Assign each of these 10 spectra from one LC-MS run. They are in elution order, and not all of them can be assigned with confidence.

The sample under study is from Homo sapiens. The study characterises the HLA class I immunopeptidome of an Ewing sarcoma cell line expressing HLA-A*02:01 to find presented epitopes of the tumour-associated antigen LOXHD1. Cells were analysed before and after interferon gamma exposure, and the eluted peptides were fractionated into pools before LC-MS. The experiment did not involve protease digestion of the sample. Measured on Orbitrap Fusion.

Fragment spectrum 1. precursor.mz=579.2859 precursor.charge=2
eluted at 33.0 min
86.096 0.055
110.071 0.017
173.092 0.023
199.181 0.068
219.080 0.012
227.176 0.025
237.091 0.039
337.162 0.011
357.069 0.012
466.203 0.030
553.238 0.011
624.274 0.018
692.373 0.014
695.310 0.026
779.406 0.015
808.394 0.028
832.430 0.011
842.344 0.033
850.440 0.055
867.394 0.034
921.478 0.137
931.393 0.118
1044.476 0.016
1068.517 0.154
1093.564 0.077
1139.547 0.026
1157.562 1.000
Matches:
1. LLGAAHESAAM[Oxidation]A, 99%
Annotated peaks:
237.091 y2
466.203 y5
931.393 y10
1044.476 y11
227.176 b2
692.373 b7
779.406 b8
850.440 b9
921.478 b10
1068.517 b11
173.092 y2-CH4SO
219.080 y2-H2O
867.394 y10-CH4SO
832.430 b9-H2O
199.181 a2
1157.562 precursor
337.162 GAAH internal
86.096 immonium L/I
110.071 immonium H

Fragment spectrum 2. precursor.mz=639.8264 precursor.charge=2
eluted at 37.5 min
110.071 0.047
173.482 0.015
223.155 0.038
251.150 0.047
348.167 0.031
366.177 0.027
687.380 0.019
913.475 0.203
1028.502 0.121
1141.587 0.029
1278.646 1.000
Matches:
1. HLDPEAAEQIR, 90%
Annotated peaks:
687.380 y6
913.475 y8
1028.502 y9
1141.587 y10
251.150 b2
366.177 b3
348.167 b3-H2O
223.155 a2
1278.646 precursor
110.071 immonium H

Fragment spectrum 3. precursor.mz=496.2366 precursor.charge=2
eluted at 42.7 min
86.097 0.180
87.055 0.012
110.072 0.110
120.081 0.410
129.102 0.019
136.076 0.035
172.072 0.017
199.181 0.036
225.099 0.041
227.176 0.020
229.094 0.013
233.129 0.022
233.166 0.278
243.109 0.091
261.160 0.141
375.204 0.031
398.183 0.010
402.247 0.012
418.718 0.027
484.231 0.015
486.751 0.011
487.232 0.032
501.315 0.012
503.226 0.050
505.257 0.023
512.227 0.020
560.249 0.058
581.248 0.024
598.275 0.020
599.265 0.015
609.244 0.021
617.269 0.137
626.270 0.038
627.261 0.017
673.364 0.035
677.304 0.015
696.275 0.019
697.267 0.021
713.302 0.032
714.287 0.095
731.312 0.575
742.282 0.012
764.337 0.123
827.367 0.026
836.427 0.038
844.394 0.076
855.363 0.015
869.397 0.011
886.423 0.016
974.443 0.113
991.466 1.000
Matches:
1. FLNGGPYHS, 99%
Annotated peaks:
243.109 y2
503.226 y4
560.249 y5
617.269 y6
731.312 y7
844.394 y8
261.160 b2
375.204 b3
886.423 b8
225.099 y2-H2O
599.265 y6-H2O
713.302 y7-H2O
714.287 y7-NH3
827.367 y8-NH3
869.397 b8-NH3
233.166 a2
487.232 precursor-H2O²⁺
991.466 precursor
172.072 NG internal
229.094 NGG internal
398.183 PYH internal
86.097 immonium L/I
87.055 immonium N
110.072 immonium H
120.081 immonium F
136.076 immonium Y
Further peaks fit a co-eluting peptide: GVYGDVQRV/2 at m/z 496.76, with y3 402.247, y4 501.315, y6 673.364, y7 836.427

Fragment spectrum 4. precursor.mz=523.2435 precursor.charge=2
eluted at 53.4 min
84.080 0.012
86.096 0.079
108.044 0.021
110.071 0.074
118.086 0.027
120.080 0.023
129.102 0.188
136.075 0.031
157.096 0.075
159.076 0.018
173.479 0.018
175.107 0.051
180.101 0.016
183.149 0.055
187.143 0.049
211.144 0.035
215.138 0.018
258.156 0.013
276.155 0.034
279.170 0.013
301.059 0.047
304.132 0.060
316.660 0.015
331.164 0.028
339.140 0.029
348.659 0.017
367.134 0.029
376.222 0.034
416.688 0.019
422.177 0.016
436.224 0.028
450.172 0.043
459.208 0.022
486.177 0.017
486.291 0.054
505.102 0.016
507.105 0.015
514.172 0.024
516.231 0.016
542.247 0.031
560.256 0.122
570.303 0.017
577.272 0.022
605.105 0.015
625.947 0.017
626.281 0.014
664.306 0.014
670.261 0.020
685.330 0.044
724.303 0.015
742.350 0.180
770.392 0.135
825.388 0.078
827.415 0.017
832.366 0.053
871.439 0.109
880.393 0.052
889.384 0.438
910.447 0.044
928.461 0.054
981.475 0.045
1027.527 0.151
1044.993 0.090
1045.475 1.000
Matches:
1. GVM[Oxidation]GDGHPLF, 99%
Annotated peaks:
279.170 y2
376.222 y3
570.303 y5
685.330 y6
742.350 y7
889.384 y8
157.096 b2
304.132 b3
670.261 b7
880.393 b9
825.388 y8-CH4SO
129.102 a2
1045.475 precursor
367.134 GDGH internal
86.096 immonium L/I
110.071 immonium H
120.080 immonium F

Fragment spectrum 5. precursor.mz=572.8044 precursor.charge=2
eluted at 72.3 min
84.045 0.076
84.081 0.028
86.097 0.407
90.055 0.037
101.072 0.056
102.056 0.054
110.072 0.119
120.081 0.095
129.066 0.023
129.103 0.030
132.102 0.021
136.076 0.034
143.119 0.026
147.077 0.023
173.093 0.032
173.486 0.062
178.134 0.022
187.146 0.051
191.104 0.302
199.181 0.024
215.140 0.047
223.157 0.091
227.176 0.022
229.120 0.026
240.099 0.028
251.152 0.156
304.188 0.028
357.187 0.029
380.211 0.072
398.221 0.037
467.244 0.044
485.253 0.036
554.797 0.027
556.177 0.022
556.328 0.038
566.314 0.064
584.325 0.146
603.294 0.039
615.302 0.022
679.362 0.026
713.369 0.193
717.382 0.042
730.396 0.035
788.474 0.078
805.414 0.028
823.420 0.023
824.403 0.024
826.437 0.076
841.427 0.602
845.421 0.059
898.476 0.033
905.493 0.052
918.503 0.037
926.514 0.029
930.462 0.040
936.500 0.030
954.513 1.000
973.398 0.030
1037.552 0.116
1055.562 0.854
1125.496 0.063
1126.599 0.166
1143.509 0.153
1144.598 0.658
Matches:
1. HLFSVEQITA, 99%
Annotated peaks:
90.055 y1
191.104 y2
304.188 y3
251.152 b2
398.221 b3
485.253 b4
584.325 b5
713.369 b6
357.187 b6²⁺
841.427 b7
954.513 b8
1055.562 b9
173.093 y2-H2O
380.211 b3-H2O
467.244 b4-H2O
566.314 b5-H2O
823.420 b7-H2O
824.403 b7-NH3
936.500 b8-H2O
1037.552 b9-H2O
223.157 a2
556.328 a5
926.514 a8
187.146 IT-CO internal
215.140 IT internal
229.120 VE internal
84.045 immonium E-H2O
86.097 immonium L/I
101.072 immonium Q
102.056 immonium E
110.072 immonium H
120.081 immonium F

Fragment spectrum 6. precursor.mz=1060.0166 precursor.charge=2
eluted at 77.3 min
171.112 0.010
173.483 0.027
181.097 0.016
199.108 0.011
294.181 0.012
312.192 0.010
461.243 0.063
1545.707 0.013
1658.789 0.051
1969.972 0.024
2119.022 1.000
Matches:
1. GLDGSAAKEATEEQSALPTLM, 60%
Annotated peaks:
461.243 y4
171.112 b2
1545.707 b16
1658.789 b17
1969.972 b20
2119.022 precursor

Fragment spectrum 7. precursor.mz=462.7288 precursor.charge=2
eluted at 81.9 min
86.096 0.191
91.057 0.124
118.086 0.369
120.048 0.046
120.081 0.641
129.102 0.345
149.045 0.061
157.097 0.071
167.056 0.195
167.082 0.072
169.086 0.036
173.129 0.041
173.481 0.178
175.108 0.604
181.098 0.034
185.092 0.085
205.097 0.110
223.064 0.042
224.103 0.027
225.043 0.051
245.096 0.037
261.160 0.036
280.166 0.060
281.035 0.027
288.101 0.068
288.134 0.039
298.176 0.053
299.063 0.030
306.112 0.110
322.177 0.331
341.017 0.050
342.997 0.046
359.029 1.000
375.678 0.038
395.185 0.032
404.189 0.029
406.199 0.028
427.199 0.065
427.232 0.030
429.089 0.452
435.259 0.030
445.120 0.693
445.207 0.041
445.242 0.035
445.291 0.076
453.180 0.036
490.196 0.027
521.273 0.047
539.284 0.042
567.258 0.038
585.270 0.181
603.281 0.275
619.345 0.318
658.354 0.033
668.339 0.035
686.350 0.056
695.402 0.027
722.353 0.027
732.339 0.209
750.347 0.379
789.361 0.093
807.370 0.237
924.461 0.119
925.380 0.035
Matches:
1. GTM[Oxidation]PSIFGV, 99%
Annotated peaks:
118.086 y1
175.108 y2
322.177 y3
435.259 y4
619.345 y6
306.112 b3
490.196 b5
603.281 b6
750.347 b7
807.370 b8
157.097 y2-H2O
288.101 b3-H2O
539.284 b6-CH4SO
585.270 b6-H2O
686.350 b7-CH4SO
732.339 b7-H2O
789.361 b8-H2O
722.353 a7
167.082 PS-H2O internal
185.092 PS internal
205.097 FG internal
245.096 M[Oxidation]P internal
261.160 IF internal
280.166 PSI-H2O internal
298.176 PSI internal
445.242 PSIF internal
86.096 immonium L/I
120.081 immonium F

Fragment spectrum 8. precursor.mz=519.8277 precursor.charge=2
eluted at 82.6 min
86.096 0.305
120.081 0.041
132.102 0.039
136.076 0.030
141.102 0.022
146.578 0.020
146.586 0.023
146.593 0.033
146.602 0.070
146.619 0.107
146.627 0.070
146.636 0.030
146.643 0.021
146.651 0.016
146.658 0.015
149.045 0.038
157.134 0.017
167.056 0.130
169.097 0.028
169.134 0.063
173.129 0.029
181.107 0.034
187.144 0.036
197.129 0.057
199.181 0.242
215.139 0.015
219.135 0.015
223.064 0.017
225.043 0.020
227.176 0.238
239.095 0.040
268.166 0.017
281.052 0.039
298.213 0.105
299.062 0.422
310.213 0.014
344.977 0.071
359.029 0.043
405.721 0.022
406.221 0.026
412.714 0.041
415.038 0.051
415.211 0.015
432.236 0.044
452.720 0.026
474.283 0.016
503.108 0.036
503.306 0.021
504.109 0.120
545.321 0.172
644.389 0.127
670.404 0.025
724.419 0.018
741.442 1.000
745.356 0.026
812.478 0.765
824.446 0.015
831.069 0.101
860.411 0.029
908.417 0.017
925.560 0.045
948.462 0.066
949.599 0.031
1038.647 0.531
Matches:
1. LLAPVLWRA, 99%
Annotated peaks:
432.236 y3
545.321 y4
644.389 y5
741.442 y6
812.478 y7
925.560 y8
227.176 b2
298.213 b3
949.599 b8
415.211 y3-NH3
724.419 y6-NH3
199.181 a2
1038.647 precursor
141.102 AP-CO internal
169.097 AP internal
169.134 PV-CO internal
197.129 PV internal
268.166 APV internal
310.213 PVL internal
86.096 immonium L/I

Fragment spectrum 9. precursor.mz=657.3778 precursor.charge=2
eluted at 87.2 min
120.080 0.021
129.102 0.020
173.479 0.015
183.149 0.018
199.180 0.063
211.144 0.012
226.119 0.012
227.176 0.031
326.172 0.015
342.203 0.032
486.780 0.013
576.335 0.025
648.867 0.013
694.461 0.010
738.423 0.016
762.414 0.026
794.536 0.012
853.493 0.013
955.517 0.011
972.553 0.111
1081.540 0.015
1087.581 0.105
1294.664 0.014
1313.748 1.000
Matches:
1. LLDPLWTLNKT, 90%
Annotated peaks:
576.335 y5
762.414 y6
972.553 y8
486.780 y8²⁺
1087.581 y9
227.176 b2
342.203 b3
738.423 b6
199.180 a2
648.867 precursor-NH3²⁺
1313.748 precursor
326.172 LDP internal

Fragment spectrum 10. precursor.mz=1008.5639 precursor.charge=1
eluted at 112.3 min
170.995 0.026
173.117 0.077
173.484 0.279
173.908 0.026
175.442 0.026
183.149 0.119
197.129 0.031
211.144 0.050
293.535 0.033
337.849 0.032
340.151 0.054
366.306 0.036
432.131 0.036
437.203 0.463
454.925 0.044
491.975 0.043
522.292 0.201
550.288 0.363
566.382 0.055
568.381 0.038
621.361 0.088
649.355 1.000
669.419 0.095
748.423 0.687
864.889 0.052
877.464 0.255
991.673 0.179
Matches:
1. [Gln->pyro-Glu]-QLDPLVVEL, 99%
Annotated peaks:
669.419 y6
340.151 b3
437.203 b4
550.288 b5
649.355 b6
748.423 b7
877.464 b8
197.129 a2
522.292 a5
621.361 a6
183.149 PL-CO internal
211.144 PL internal